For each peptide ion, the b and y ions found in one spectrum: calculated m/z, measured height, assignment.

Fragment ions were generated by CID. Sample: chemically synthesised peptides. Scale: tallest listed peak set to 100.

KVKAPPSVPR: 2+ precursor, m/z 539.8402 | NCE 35
175.119;2 = y1
228.171;9 = b2
272.172;2 = y2
326.692;18 = y6²⁺
356.266;8 = b3
426.259;38 = y8²⁺
427.303;16 = b4
452.784;4 = b9²⁺
458.272;2 = y4
475.793;22 = y9²⁺
524.355;5 = b5
555.325;6 = y5
652.378;100 = y6
723.415;44 = y7
807.509;2 = b8
851.510;22 = y8
904.561;2 = b9
950.578;7 = y9

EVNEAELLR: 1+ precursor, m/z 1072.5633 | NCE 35
343.161;3 = b3
401.287;39 = y3
472.204;3 = b4
530.330;6 = y4
543.241;6 = b5
601.367;100 = y5
672.284;14 = b6
730.409;12 = y6
785.368;15 = b7
844.452;10 = y7
898.452;11 = b8
943.521;97 = y8

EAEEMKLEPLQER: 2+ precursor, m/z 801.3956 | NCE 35
304.162;2 = y2
330.130;3 = b3
432.220;5 = y3
459.172;5 = b4
506.793;4 = y8²⁺
545.304;4 = y4
572.313;11 = y9²⁺
585.789;1 = b10²⁺
590.213;10 = b5
636.834;9 = y10²⁺
642.357;100 = y5
701.356;13 = y11²⁺
714.340;1 = b12²⁺
718.308;5 = b6
736.874;26 = y12²⁺
771.400;65 = y6
831.392;18 = b7
884.484;78 = y7
960.434;28 = b8
1012.579;38 = y8
1057.487;1 = b9
1143.619;18 = y9
1170.571;1 = b10
1272.662;3 = y10
1298.630;2 = b11
1427.672;3 = b12

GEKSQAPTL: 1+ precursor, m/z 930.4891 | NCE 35
330.202;7 = y3
401.239;3 = y4
529.298;2 = y5
530.257;15 = b5
601.294;100 = b6
616.330;3 = y6
698.347;4 = b7
744.425;13 = y7
799.394;11 = b8

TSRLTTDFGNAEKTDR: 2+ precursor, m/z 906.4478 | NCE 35
345.188;2 = b3
391.194;1 = y3
519.289;11 = y4
648.331;2 = y5
660.367;1 = b6
677.815;2 = y12²⁺
719.368;3 = y6
761.878;2 = b14²⁺
775.394;98 = b7
812.408;4 = y14²⁺
819.392;4 = b15²⁺
833.411;2 = y7
855.924;2 = y15²⁺
890.433;3 = y8
922.463;2 = b8
979.484;2 = b9
1037.501;100 = y9
1093.527;4 = b10
1152.528;5 = y10
1164.564;3 = b11
1253.576;4 = y11
1293.607;17 = b12
1354.623;4 = y12
1421.702;2 = b13
1467.707;5 = y13
1637.777;32 = b15

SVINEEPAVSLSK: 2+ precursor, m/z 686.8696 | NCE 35
234.145;4 = y2
300.192;7 = b3
347.229;4 = y3
414.235;5 = b4
434.261;49 = y4
533.329;4 = y5
537.277;6 = y10²⁺
543.277;17 = b5
593.819;100 = y11²⁺
604.366;1 = y6
643.354;2 = y12²⁺
672.320;23 = b6
701.419;74 = y7
830.462;52 = y8
840.410;3 = b8
939.478;33 = b9
959.504;27 = y9
1026.510;4 = b10
1073.547;49 = y10
1139.594;5 = b11
1186.631;10 = y11
1226.626;2 = b12

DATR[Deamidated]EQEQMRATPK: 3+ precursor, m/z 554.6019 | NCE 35
187.071;11 = b2
244.166;4 = y2
286.679;4 = y5²⁺
288.119;17 = b3
345.213;2 = y3
352.200;6 = y6²⁺
416.250;19 = y4
445.204;7 = b4
480.750;37 = y8²⁺
544.779;69 = y9²⁺
545.727;15 = b9²⁺
574.247;4 = b5
609.301;98 = y10²⁺
659.296;2 = b11²⁺
687.843;78 = y11²⁺
702.305;2 = b6
703.392;2 = y6
709.820;4 = b12²⁺
738.367;100 = y12²⁺
758.346;4 = b13²⁺
831.451;4 = y7